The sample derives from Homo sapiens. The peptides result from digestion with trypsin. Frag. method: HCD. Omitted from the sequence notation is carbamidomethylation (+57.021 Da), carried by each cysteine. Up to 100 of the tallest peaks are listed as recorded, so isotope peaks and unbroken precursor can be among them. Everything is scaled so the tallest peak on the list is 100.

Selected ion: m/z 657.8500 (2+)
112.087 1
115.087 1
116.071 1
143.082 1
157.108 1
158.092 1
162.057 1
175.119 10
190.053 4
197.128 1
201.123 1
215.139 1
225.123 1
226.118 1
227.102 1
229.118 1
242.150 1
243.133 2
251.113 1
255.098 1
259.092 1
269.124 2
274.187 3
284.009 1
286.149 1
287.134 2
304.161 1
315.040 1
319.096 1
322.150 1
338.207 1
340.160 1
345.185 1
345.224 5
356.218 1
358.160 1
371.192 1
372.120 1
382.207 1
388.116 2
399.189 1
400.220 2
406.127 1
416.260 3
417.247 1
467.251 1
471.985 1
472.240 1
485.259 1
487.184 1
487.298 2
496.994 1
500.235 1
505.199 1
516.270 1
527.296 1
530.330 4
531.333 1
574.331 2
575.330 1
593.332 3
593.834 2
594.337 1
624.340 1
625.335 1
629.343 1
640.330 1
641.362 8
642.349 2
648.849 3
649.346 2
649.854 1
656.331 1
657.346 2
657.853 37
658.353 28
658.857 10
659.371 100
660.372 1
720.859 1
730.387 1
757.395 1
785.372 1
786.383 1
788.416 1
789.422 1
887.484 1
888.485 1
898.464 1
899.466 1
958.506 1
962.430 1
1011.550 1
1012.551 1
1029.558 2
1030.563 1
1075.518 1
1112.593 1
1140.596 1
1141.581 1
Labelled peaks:
- imm(R-NH3), 112.09
- AA-CO internal, 115.09
- AA internal, 143.08
- y1-H2O, 157.11
- y1-NH3, 158.09
- y1, 175.12
- VE-CO internal, 201.12
- EL-CO internal, 215.14
- EL-H2O internal, 225.12
- VE internal, 229.12
- AAV internal, 242.15
- EL internal, 243.13
- EE internal, 259.09
- b2-NH3, 269.12
- b2, 286.15
- y2-NH3, 287.13
- y2, 304.16
- ELL-H2O internal, 338.21
- b3-NH3, 340.16
- ELL internal, 356.22
- VEE internal, 358.16
- AAVE internal, 371.19
- y3-NH3, 400.22
- y3, 417.25
- EELL internal, 485.26
- b5, 527.30
- y4, 530.33
- y4 M+1, 531.33
- y10^2, 593.33
- y10^2 M+1, 593.83
- y10^2 M+2, 594.34
- y5-H2O, 641.36
- y5-NH3, 642.35
- parent-H2O^2, 648.85
- parent-H2O^2 M+1, 649.35
- parent^2, 657.85
- parent^2 M+1, 658.35
- parent^2 M+2, 658.86
- b7, 785.37
- y6, 788.42
- y6 M+1, 789.42
- y7, 887.48
- y7 M+1, 888.49
- b8, 898.46
- b8 M+1, 899.47
- b9, 1011.55
- b9 M+1, 1012.55
- y9, 1029.56
- y9 M+1, 1030.56
- a10, 1112.59
- b10, 1140.60
Interpretation: ERAAVEELLER
How sure: 0.90
Intensity explained: 50% | Bond coverage: 8 of 10 | From protein: Tubulin-specific chaperone C (TBCC, Q15814) | Residues: 67-77 | Observed mass: 1313.685 Da | Order not shown by the fragments: none